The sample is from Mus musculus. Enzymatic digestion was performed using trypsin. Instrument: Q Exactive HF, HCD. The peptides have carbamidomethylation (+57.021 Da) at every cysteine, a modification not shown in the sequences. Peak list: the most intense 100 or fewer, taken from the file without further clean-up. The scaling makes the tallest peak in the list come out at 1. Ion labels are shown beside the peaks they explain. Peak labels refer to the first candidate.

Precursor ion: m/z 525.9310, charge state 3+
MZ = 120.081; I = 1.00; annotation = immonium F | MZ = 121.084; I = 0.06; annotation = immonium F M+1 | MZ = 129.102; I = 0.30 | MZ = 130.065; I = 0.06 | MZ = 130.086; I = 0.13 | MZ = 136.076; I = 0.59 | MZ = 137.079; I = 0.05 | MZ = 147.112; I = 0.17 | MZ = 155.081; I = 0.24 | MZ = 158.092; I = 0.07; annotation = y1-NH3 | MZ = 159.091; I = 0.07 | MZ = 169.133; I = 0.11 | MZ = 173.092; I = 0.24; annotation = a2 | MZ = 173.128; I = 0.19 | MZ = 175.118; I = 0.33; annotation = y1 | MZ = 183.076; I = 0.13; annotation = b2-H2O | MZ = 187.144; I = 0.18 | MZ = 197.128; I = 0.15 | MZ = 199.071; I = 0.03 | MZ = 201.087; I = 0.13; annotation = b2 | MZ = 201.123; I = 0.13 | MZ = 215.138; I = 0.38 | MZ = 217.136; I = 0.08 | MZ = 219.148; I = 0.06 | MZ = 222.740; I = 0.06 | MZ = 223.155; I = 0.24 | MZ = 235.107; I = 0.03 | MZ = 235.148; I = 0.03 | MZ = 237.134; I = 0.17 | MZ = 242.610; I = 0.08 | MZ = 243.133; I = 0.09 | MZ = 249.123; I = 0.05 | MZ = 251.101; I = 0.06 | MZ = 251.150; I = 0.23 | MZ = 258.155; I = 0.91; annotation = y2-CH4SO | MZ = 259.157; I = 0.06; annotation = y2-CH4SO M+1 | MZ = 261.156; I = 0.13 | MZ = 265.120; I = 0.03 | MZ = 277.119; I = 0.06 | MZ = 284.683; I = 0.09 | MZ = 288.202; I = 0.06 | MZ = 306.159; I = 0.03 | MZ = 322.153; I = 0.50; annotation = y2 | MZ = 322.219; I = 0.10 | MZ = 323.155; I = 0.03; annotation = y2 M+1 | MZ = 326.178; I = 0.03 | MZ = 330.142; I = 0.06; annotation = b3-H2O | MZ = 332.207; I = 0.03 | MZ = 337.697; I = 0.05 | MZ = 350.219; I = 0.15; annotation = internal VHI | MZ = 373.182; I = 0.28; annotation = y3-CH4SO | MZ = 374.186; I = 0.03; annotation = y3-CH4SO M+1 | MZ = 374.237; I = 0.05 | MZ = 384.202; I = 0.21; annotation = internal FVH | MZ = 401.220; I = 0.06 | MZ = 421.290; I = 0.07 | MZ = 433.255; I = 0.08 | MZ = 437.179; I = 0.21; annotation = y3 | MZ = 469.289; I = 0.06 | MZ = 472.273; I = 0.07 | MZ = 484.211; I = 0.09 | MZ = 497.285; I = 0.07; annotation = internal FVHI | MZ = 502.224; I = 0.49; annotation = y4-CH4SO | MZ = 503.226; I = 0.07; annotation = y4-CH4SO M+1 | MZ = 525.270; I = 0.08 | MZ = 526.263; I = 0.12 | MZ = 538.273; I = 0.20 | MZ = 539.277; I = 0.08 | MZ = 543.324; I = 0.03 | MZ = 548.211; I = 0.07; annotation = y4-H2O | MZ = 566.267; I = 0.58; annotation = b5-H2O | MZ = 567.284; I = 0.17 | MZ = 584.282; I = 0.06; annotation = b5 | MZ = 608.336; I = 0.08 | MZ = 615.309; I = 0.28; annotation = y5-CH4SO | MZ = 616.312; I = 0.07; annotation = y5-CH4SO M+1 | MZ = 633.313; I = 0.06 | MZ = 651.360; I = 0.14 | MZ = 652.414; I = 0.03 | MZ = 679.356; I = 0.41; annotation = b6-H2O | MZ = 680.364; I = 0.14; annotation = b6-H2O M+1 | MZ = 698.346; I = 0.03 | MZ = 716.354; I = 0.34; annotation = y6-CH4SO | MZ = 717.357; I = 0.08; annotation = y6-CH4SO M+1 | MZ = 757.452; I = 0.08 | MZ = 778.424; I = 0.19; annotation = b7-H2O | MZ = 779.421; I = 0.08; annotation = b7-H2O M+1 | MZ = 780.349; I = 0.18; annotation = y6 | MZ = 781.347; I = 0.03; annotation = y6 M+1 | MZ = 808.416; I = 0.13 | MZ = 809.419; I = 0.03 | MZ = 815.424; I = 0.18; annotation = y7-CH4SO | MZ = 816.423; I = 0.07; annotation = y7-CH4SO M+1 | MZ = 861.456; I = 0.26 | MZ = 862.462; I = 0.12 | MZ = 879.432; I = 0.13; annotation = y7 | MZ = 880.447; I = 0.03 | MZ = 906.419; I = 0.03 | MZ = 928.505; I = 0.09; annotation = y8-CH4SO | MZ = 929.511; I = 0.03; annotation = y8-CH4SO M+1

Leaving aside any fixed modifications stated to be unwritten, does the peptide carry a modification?
Yes, oxidation on M12.

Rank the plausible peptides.
EAFVHIVTLEDM(ox)R, probability 99%